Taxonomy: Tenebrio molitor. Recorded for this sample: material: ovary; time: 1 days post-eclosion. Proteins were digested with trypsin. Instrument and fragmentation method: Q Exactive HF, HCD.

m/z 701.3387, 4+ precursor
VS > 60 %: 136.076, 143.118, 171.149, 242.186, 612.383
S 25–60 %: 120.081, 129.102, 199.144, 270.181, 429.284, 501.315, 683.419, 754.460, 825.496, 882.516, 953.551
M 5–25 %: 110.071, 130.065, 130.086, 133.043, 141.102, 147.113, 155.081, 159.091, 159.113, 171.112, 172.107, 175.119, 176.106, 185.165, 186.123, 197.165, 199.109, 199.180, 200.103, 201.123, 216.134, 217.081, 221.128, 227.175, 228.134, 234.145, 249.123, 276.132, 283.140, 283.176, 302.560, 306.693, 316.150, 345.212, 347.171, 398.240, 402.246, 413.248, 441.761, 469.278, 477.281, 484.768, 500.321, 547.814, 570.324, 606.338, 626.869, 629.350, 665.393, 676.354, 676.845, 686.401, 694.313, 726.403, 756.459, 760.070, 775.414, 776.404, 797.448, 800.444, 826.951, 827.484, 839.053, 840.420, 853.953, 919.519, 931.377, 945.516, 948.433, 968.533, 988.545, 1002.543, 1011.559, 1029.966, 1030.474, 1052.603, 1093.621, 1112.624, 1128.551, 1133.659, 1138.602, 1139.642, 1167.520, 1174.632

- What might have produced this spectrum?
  {"[Carbamidomethyl]-LVQAFQYTDEHGEVC[Carbamidomethyl]PANWAPGKK": "strong"}

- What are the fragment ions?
  143.118	a1
242.186	a2
136.076	imm(Y)
129.102	y1-H2O
429.284	y4
120.081	imm(F)
270.181	b2
968.533	y9
469.278	b4
500.321	y5
159.091	imm(W)
800.444	y7
283.176	internal-PGK
133.043	imm(C(cam))
347.171	internal-QAF
1030.474	y18^2 M+1
398.240	b3
686.401	y6
147.113	y1
484.768	y9^2
110.071	imm(H)
1029.966	y18^2
1128.551	y10
726.403	b6-H2O
130.086	y1-NH3
171.112	b1
283.140	internal-PAN
1167.520	y20^2
948.433	y17^2

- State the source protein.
  thioredoxin-dependent peroxiredoxin (GEV33_009114, A0A8J6LHL4), residues 156 to 179.